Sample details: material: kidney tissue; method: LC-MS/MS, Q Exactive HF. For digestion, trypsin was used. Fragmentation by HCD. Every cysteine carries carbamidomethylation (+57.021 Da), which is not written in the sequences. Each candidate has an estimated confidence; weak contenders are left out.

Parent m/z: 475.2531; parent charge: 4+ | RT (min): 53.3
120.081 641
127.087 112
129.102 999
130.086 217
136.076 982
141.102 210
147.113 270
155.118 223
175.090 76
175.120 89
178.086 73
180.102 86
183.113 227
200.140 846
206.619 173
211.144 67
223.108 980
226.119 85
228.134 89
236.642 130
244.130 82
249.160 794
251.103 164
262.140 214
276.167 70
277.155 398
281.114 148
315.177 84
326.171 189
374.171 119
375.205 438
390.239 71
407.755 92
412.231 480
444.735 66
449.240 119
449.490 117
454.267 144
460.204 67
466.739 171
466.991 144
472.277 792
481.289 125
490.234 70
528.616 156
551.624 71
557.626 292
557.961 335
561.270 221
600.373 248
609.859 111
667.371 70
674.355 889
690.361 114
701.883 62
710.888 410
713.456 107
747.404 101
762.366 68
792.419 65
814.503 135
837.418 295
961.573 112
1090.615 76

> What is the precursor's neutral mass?
Subtract 1.00728 from the m/z and multiply the result by 4: 1896.983 Da.

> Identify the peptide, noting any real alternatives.
NISYSDKEFTIKPLDK - very high, 99%

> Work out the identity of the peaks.
120.081 -> immonium F, 129.102 -> y1-H2O, 130.086 -> y1-NH3, 136.076 -> immonium Y, 147.113 -> y1, 200.140 -> a2, 211.144 -> internal PL, 223.108 -> internal SY-CO, 228.134 -> b2, 236.642 -> y4²⁺, 244.130 -> y2-H2O, 251.103 -> internal SY, 262.140 -> y2, 326.171 -> internal PLD, 407.755 -> y7²⁺, 454.267 -> y4-H2O, 460.204 -> internal SDKE, 472.277 -> y4, 481.289 -> y8²⁺, 528.616 -> y13³⁺, 557.626 -> y14³⁺, 557.961 -> y14³⁺ M+1, 600.373 -> y5, 609.859 -> y10²⁺, 667.371 -> y11²⁺, 701.883 -> y12-H2O²⁺, 710.888 -> y12²⁺, 713.456 -> y6, 792.419 -> y13²⁺, 814.503 -> y7, 961.573 -> y8, 1090.615 -> y9

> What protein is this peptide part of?
Merlin (NF2, P35240), residues 263 to 278.

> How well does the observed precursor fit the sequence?
Calculated m/z 475.2531 implies an error of 0.0 ppm.